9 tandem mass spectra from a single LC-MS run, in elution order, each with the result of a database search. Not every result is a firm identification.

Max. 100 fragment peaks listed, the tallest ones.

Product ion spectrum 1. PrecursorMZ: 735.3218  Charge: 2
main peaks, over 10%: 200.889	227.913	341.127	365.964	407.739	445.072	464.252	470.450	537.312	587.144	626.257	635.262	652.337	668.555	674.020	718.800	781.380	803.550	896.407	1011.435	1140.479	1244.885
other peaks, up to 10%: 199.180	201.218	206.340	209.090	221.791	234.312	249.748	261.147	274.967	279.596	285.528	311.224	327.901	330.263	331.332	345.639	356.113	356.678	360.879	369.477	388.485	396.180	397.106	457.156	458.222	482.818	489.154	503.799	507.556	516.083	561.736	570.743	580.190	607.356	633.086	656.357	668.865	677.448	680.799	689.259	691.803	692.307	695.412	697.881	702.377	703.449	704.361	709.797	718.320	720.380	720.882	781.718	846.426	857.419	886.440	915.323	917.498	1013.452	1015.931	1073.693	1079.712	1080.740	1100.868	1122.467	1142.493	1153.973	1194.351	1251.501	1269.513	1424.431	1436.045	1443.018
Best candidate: SLEQ(deam)DDEDSFKR (prob. 99%)
Matched intensity: 26% | Backbone bonds with an ion: 8 of 11 | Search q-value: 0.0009 | Order not fixed by the main ion series: S9-R12
Marked peaks: y(4) 537.312, y(5) 652.337, y(6) 781.380, y(7) 896.407, y(8) 1011.435, y(9) 1140.479, y(9)^2+ 570.743, y(10) 1269.513, y(10)^2+ 635.262, y(11)^2+ 691.803, b(6) 689.259, y(9)-H2O 1122.467, y(9)-H2O^2+ 561.736, y(10)-H2O 1251.501, y(10)-H2O^2+ 626.257, b(8)-H2O 915.323, y(11)^2+ isotope 692.307

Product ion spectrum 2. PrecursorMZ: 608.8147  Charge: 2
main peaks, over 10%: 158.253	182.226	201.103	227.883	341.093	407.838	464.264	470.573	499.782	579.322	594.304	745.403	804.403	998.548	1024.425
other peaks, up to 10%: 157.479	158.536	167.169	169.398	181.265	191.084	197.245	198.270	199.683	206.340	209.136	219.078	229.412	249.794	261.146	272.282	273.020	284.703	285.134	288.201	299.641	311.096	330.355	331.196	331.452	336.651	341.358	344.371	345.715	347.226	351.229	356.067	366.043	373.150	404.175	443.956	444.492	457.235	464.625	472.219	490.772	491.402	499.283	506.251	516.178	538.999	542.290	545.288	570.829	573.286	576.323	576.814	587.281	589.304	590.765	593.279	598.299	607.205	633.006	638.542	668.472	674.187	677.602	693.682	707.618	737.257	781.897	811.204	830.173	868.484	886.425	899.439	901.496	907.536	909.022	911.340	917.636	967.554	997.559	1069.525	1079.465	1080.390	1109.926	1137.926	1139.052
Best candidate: M(ox)APGVTVVN(deam)SPK (prob. 95%)
Matched intensity: 29% | Backbone bonds with an ion: 6 of 11 | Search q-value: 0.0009 | Order not fixed by the main ion series: M1-A2, T6-V7, V8-N9, S10-K12
Marked peaks: y(3) 331.196, y(5) 545.288, y(7) 745.403, y(9) 901.496, y(10) 998.548, y(10)^2+ 499.782, b(2) 219.078, b(4) 373.150, b(5) 472.219, b(9) 886.425, y(10)-H2O^2+ 490.772, a(2) 191.084, prec-CH4SO^2+ 576.814

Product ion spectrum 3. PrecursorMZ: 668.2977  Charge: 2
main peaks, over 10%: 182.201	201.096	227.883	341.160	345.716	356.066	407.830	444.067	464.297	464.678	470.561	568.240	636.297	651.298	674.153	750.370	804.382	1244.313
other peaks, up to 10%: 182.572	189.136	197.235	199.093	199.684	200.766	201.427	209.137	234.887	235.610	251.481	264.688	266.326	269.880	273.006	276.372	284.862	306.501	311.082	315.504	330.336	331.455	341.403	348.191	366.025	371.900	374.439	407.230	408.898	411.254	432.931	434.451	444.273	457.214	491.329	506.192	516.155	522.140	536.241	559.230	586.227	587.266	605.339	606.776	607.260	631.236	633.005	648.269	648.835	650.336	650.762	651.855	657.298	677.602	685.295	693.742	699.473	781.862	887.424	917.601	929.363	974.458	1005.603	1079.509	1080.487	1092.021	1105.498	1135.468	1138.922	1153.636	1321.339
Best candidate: TVC[+58.0055]SHVEN[+0.9840]M[+15.9949]IK (prob. 80%) / none of these (prob. 20%)
Marked peaks: y(3) 407.230, y(5) 651.298, y(6) 750.370, y(7) 887.424, y(8) 974.458, y(9) 1135.468, y(9)^2+ 568.240, b(5) 586.227, b(6) 685.295, b(8) 929.363, y(9)-CH4SO^2+ 536.241, y(9)-H2O^2+ 559.230, a(6) 657.298, prec-CH4SO^2+ 636.297

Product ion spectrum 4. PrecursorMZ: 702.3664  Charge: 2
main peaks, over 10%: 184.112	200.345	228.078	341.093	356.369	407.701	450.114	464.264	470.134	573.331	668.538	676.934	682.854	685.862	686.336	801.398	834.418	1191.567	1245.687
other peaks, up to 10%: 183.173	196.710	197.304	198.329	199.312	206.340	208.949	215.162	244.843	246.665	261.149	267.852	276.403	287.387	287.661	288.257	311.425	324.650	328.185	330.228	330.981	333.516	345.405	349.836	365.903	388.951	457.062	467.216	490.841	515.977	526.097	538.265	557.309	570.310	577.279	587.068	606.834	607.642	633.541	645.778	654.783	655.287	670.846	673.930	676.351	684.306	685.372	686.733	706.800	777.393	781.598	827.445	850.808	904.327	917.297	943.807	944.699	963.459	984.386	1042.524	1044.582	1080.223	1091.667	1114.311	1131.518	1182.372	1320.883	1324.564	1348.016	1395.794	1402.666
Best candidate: VIDLEGTVDVQ(deam)SK (prob. 30%) / none of these (prob. 70%)
Marked peaks: y(5) 577.279, y(6) 676.351, y(7) 777.393, y(8) 834.418, y(9) 963.459, y(11) 1191.567, b(3) 328.185, b(5) 570.310, b(8) 827.445

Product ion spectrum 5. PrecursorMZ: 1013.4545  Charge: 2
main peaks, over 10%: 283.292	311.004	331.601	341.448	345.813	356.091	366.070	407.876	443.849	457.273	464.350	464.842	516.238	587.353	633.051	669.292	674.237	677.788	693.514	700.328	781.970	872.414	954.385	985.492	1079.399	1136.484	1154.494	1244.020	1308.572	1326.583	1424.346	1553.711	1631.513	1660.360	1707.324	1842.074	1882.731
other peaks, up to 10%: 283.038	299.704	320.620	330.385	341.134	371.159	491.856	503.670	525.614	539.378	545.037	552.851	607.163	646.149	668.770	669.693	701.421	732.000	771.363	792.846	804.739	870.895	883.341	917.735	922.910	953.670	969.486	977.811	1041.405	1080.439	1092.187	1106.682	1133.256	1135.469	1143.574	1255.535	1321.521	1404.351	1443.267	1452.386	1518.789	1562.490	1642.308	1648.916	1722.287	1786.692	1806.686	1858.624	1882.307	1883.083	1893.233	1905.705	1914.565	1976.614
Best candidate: DLDHSDAEASITAGGIGFSY (prob. 90%)
Matched intensity: 16% | Backbone bonds with an ion: 8 of 19 | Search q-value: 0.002 | Order not fixed by the main ion series: D1-E8, G14-I16, G17-S19
Marked peaks: y(7) 700.328, y(8) 771.363, y(9) 872.414, y(10) 985.492, y(12) 1143.574, b(8) 883.341, b(9) 954.385, b(10) 1041.405, b(11) 1154.494, b(12) 1255.535, b(13) 1326.583, b(16) 1553.711, b(19)^2+ 922.910, b(11)-H2O 1136.484, b(13)-H2O 1308.572

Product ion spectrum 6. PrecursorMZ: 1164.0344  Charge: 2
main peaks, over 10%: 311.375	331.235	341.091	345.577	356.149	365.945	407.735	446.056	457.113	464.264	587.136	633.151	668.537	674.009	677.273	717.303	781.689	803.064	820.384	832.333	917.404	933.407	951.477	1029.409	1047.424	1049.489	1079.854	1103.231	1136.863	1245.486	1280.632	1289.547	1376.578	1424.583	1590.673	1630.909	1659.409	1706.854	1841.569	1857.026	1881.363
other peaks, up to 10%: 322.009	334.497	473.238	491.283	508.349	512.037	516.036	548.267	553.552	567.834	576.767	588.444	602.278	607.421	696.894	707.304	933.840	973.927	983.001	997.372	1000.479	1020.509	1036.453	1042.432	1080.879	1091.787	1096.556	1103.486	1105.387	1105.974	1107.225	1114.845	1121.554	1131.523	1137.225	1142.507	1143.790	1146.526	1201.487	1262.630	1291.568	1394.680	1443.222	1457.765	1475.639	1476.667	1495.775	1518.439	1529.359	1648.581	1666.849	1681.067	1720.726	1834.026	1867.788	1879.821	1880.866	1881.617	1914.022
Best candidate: ILSFFQ(deam)DVSQ(deam)LNTDDEYYK (prob. 85%) / none of these (prob. 15%)
Matched intensity: 23% | Backbone bonds with an ion: 10 of 18 | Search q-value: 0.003 | Order not fixed by the main ion series: I1-Q6, Q10-L11, Y17-K19
Marked peaks: y(3) 473.238, y(4) 602.278, y(5) 717.303, y(6) 832.333, y(8) 1047.424, y(10) 1289.547, y(11) 1376.578, y(12) 1475.639, y(13) 1590.673, b(8) 951.477, b(11) 1280.632, b(12) 1394.680, y(8)-H2O 1029.409, y(9)-H2O 1142.507, y(17)-NH3^2+ 1042.432, b(9)-H2O 1020.509, b(11)-H2O 1262.630

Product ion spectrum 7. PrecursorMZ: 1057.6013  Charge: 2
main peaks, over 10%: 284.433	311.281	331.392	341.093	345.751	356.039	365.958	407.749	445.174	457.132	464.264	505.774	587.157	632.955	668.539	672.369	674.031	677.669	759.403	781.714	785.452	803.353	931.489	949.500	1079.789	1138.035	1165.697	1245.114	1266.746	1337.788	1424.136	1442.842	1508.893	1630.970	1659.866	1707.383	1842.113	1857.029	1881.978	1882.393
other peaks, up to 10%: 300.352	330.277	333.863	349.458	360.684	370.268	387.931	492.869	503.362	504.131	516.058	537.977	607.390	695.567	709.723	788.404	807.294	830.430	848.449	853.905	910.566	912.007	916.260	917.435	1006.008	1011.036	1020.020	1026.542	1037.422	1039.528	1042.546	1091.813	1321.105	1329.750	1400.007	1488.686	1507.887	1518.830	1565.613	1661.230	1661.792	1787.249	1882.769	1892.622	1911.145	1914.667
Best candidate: SYVASVGIATPLAVLPALESR (prob. 85%) / none of these (prob. 15%)
Matched intensity: 23% | Backbone bonds with an ion: 6 of 20 | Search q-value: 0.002 | Order not fixed by the main ion series: S1-V6, G7-I8, P11-V14, P16-R21
Marked peaks: y(6) 672.369, y(7) 785.452, y(11) 1165.697, y(12) 1266.746, y(13) 1337.788, y(15) 1507.887, b(9) 848.449, b(10) 949.500, b(14) 1329.750, b(15) 1442.842, b(8)-H2O 759.403, b(10)-H2O 931.489, y(15) isotope 1508.893

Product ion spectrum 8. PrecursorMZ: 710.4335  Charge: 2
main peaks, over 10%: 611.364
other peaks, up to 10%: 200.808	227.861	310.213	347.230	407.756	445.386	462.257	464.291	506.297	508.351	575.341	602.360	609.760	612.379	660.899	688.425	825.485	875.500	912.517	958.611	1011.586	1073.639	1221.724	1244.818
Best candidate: VVPLVSHLIDSLK (prob. 99%)
Matched intensity: 83% | Backbone bonds with an ion: 9 of 12 | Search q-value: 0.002 | Order not fixed by the main ion series: P3-L4, S11-K13
Marked peaks: y(3) 347.230, y(4) 462.257, y(5) 575.341, y(6) 688.425, y(7) 825.485, y(8) 912.517, y(9) 1011.586, y(9)^2+ 506.297, y(11) 1221.724, y(11)^2+ 611.364, y(12)^2+ 660.899, b(5) 508.351, b(9) 958.611, b(10) 1073.639, y(11)-H2O^2+ 602.360, internal VPL 310.213

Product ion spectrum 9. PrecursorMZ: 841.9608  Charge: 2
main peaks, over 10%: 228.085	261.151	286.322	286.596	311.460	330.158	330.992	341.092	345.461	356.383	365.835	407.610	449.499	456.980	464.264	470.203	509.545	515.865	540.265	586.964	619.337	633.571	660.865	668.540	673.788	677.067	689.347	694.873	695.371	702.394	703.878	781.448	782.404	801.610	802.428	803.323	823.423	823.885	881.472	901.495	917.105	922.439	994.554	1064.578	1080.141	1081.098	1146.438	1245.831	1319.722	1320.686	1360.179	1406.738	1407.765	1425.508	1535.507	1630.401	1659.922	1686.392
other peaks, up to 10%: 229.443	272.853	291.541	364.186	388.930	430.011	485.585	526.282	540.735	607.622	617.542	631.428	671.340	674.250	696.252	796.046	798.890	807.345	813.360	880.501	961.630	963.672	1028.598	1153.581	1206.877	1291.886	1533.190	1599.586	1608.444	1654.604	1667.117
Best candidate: IYSPDLIVYPFLN(deam)K (prob. 70%) / none of these (prob. 30%)
Marked peaks: y(5) 619.337, y(6) 782.404, y(7) 881.472, y(8) 994.554, y(11) 1319.722, y(12) 1406.738, y(12)^2+ 703.878, b(3) 364.186, b(6) 689.347, b(7) 802.428, b(8) 901.495, y(12)-H2O^2+ 694.873, y(12)-NH3^2+ 695.371, b(6)-H2O 671.340

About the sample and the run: organism=Bombyx mori. Proteogenomic reannotation of the silkworm genome using about 9.8 million mass spectra pooled from earlier proteomics analyses of many silkworm tissues (silk glands, gonads, head, brain, endocrine glands, hemolymph, fat body, embryo) of domestic silkworm and posterior silk gland of wild silkworm. Spectra were searched to find new genes, splice variants and corrected gene models. The digestion used trypsin. The data come from LTQ Orbitrap.